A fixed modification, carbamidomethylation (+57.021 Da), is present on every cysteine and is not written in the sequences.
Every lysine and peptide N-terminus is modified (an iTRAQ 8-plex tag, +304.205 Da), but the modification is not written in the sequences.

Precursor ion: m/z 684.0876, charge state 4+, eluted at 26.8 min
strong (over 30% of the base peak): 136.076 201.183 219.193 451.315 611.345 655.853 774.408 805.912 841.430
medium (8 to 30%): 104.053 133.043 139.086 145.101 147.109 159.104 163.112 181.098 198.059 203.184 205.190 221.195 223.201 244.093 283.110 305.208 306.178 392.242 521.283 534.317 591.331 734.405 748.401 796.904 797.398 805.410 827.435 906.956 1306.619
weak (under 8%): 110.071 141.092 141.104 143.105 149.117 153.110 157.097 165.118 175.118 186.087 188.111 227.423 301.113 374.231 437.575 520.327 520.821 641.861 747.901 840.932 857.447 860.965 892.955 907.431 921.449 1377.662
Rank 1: SENKNEGQDAMM(ox)YCK
Confidence in the match: 95%
Other possibilities: SENKNEGQDAM(ox)MYCK [5%]
Formula: C92[13C]21H185N30[15N]3O38S3
Calculated monoisotopic mass: 2732.3336 Da
Error: -4.5 ppm
Matched intensity: 55%
Cleavages seen: 12 of 14
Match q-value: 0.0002
Precursor neutral mass: 2732.321 Da
Fragment ions for the leading candidate:
805.912 → b9²⁺
451.315 → y1
841.430 → b10²⁺
611.345 → y2
136.076 → imm(Y)
774.408 → y3
655.853 → b6²⁺
104.053 → imm(M)
534.317 → b4²⁺
591.331 → b5²⁺
748.401 → b8²⁺
797.398 → b9-NH3²⁺
906.956 → b11²⁺
521.283 → b2
392.242 → b1
796.904 → b9-H2O²⁺
133.043 → imm(C(cam))
306.178 → y2²⁺
244.093 → int EN
921.449 → y4
301.113 → int NEG
857.447 → y4-CH4SO
186.087 → int GQ

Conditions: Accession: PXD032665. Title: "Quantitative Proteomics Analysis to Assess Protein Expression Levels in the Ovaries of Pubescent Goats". The biological source of the sample is Capra hircus. Protein cleavage by trypsin. The measurements were made on Q Exactive HF.